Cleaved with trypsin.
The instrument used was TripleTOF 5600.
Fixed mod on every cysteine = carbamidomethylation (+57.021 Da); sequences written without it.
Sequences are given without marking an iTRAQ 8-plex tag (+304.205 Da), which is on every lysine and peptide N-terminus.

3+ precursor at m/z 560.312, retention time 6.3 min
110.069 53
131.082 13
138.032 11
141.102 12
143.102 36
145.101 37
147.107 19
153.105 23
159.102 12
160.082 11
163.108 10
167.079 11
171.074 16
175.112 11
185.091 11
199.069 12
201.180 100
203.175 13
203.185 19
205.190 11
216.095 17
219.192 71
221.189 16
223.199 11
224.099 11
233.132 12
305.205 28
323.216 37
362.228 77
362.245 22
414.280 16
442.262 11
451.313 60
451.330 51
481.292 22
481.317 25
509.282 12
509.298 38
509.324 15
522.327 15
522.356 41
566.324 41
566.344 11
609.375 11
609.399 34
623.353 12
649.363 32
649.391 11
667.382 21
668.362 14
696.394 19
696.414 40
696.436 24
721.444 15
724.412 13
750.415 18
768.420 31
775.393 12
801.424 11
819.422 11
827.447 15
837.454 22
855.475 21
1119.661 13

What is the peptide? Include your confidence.
GFGTTSQSSAK (prob. 99%)

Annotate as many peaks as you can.
362.228: b1; 451.313: y1; 481.317: a2; 509.298: b2; 522.356: y2; 566.324: b3; 609.399: y3; 649.363: b4-H2O; 667.382: b4; 696.414: y4; 750.415: b5-H2O; 768.420: b5; 837.454: b6-H2O